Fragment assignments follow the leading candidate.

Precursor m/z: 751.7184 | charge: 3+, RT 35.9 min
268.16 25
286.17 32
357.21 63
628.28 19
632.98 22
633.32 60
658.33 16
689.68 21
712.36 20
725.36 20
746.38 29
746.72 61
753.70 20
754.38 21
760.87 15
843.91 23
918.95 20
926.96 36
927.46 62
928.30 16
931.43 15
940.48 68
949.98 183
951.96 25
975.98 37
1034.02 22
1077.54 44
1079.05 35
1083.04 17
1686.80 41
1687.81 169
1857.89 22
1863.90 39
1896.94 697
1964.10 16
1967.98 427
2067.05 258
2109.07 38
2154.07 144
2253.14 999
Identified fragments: no ion series assigned
Best hit: no peptide assigned
Precursor neutral mass: 2252.133 Da

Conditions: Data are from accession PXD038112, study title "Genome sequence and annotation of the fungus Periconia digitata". organism=Periconia digitata. The sample: strain: Y3 (CNCM I-4278); material: mycelium. Proteins were subjected to digestion with trypsin. Mass spectrometer: timsTOF Pro.